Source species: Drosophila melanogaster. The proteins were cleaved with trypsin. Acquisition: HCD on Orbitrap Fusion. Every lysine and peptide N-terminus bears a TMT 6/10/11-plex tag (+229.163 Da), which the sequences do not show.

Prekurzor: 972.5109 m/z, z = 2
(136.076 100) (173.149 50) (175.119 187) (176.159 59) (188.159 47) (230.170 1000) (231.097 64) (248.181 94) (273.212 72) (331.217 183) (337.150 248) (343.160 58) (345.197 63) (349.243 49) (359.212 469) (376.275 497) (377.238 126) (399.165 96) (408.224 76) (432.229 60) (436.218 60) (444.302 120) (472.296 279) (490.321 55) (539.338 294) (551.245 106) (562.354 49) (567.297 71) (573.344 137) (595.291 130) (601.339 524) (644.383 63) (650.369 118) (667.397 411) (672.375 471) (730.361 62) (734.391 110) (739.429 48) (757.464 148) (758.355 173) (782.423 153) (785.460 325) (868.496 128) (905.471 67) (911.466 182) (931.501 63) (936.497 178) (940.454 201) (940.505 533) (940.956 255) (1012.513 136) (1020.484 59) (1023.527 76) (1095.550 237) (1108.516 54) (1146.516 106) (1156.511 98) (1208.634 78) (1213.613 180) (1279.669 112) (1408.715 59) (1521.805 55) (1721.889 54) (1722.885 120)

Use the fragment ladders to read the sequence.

For precursor m/z 972.5109 and charge 2+: neutral mass 1943.007 Da.

The y series goes from the C-terminus, and its starting value is water plus a proton (19.018):
y1 376.275: +357.257 = K(+229.16)
y2 539.338: +163.063 = Y
y3 667.397: +128.059 = Q
y4 782.423: +115.026 = D
y5 911.466: +129.043 = E
y6 1012.513: +101.047 = T
Taking the last y ion from MH+ leaves 931.50 = an unread stretch

Beginning at a proton (1.007), read the b ions from the N-terminus:
b1 359.212: +358.205 = E with the terminal +229.16
b2 472.296: +113.084 = L/I
b3 601.339: +129.043 = E
b4 672.375: +71.036 = A
b5 785.460: +113.085 = L/I

Between the cleavages of b 785.460 and y 1012.513, by the precursor mass: 147.05 = M(+15.99)

The spectrum is assigned to ELEALM[Oxidation]TEDQYK, calculated mass 1942.996 Da. These steps cannot tell L from I.

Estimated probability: 0.90
Assigned peaks:
| m/z | ion |
|---|---|
| 136.076 | imm. Y |
| 230.170 | tag ion |
| 231.097 | internal TE |
| 331.217 | a1 |
| 359.212 | b1 |
| 376.275 | y1 |
| 444.302 | a2 |
| 472.296 | b2 |
| 539.338 | y2 |
| 573.344 | a3 |
| 601.339 | b3 |
| 644.383 | a4 |
| 650.369 | y3-NH3 |
| 667.397 | y3 |
| 672.375 | b4 |
| 757.464 | a5 |
| 782.423 | y4 |
| 785.460 | b5 |
| 868.496 | b6-CH4SO |
| 911.466 | y5 |
| 940.505 | parent-CH4SO++ |
| 1012.513 | y6 |
| 1095.550 | y7-CH4SO |
| 1208.634 | y8-CH4SO |
| 1213.613 | b9-CH4SO |
| 1279.669 | y9-CH4SO |
| 1408.715 | y10-CH4SO |
| 1521.805 | y11-CH4SO |